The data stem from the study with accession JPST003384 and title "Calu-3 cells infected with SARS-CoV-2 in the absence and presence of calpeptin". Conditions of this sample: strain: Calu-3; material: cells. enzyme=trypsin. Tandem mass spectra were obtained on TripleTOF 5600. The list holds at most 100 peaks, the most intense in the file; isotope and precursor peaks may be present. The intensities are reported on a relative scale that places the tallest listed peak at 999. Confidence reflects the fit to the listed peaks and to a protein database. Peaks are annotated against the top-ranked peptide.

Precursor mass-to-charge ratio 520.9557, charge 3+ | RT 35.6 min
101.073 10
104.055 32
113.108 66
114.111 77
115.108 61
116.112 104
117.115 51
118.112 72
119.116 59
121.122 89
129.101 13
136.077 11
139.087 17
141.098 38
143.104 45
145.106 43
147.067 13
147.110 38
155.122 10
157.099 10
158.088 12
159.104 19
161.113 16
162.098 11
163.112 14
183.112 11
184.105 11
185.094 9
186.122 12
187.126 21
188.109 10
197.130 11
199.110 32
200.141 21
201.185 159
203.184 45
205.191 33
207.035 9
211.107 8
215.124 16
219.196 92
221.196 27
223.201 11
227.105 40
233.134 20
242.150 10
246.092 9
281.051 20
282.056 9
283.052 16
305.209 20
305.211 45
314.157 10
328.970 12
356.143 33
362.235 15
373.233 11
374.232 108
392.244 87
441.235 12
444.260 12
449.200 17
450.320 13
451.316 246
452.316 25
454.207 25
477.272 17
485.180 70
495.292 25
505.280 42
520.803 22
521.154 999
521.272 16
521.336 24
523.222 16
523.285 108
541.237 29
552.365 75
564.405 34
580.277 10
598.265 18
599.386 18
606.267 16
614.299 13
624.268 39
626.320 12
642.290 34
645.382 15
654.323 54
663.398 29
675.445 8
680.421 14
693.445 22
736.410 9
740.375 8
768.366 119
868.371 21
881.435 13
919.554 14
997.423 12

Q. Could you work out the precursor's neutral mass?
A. The calculation (m/z − 1.00728) × 3 returns 1559.845 Da.

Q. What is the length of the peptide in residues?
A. Residue count: 8.

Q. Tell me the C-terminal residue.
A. Lysine (K).

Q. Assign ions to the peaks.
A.
- y1, 451.32
- y2, 552.37
- y3, 680.42
- b1, 392.24
- b2, 523.29
- b3, 654.32
- b4, 768.37
- y3-NH3, 663.40
- b2-H2O, 505.28
- a2, 495.29
- a3, 626.32
- a4, 740.38
- intact tag, 305.21
- reporter ion, 113.11
- reporter ion, 114.11
- reporter ion, 115.11
- reporter ion, 116.11
- reporter ion, 117.12
- reporter ion, 118.11
- reporter ion, 119.12
- reporter ion, 121.12
- y1 M+1, 452.32

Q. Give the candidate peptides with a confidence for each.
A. [iTRAQ8plex]-SMMNLQTK[iTRAQ8plex] [90%]

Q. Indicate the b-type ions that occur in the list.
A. b1, b2, b3 and b4.